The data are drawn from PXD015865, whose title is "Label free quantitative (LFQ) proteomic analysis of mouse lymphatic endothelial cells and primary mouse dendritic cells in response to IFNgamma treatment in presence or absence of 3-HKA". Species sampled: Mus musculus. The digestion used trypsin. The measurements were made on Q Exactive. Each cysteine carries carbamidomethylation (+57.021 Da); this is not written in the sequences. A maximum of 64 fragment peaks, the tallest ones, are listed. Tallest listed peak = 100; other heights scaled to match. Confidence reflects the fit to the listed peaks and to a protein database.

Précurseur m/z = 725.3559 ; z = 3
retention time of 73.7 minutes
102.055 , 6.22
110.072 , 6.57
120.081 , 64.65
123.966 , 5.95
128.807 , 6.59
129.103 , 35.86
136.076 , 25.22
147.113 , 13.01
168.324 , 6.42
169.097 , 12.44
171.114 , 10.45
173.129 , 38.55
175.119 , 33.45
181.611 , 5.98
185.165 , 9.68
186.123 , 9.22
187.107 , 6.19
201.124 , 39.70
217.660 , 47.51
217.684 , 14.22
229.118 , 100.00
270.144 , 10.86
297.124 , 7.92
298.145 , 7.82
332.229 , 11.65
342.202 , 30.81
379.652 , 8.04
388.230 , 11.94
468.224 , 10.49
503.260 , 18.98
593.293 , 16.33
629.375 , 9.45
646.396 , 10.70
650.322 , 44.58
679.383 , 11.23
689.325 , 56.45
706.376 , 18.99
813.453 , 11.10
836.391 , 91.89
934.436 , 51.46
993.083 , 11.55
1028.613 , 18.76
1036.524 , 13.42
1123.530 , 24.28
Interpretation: RATSSFSQSVSSLFGEDNVR
Posterior probability: 0.90
Mods: none
Formula: C91H144N28O34
Theoretical neutral mass: 2173.0400 Da
Organism: Mus musculus
Observed mass: 2173.046 Da
What each peak is: Imm-E (102.06), Imm-F (120.08), SV-H2O internal (169.10), SL-CO internal (173.13), y(1) (175.12), SV internal (187.11), SL internal (201.12), y(3) (388.23), b(9)-NH3(2+) (468.22), b(5) (503.26), b(6) (650.32), y(6) (689.33), y(7) (836.39), b(9)-H2O (934.44), y(9) (1036.52), y(10) (1123.53)